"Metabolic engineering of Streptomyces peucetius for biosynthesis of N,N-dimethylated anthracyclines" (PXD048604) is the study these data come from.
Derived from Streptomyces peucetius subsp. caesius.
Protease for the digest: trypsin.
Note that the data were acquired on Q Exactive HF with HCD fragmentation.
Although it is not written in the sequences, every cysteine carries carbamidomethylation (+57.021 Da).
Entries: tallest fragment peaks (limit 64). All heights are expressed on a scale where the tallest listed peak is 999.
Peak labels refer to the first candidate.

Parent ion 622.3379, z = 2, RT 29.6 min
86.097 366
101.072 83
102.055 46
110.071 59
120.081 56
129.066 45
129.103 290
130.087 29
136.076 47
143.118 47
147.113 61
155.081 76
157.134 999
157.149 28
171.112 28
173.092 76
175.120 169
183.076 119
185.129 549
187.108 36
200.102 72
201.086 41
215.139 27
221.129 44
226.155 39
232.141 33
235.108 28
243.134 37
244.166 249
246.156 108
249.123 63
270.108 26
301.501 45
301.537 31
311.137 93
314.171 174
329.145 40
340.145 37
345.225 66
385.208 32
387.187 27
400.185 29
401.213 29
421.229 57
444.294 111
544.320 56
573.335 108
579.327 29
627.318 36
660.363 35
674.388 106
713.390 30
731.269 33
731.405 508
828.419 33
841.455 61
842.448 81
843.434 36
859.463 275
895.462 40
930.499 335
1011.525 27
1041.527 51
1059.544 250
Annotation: 86.097 = imm(L/I); 101.072 = imm(Q); 102.055 = imm(E); 157.134 = a2; 173.092 = int. EA-CO; 183.076 = int. EA-H2O; 185.129 = b2; 200.102 = int. AQ; 201.086 = int. EA; 215.139 = int. IE-CO; 243.134 = int. IE; 246.156 = y2; 311.137 = int. EAQ-H2O; 314.171 = b3; 329.145 = int. EAQ; 345.225 = y3; 385.208 = b4; 387.187 = int. GTEV; 421.229 = y8-H2O(2+); 444.294 = y4; 573.335 = y5; 674.388 = y6; 713.390 = y7-H2O; 731.405 = y7; 841.455 = y8-H2O; 859.463 = y8; 930.499 = y9; 1041.527 = y10-H2O; 1059.544 = y10
Top candidate: AIEAQGTEVVRA (confidence 0.99)
Chemical formula: C52H90N16O19 | Precursor mass error: +3.6 ppm | Intensity explained: 70% | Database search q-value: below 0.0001 | Protein's organism: Streptomyces peucetius | Residues the ladder does not order: A1-I2, R11-A12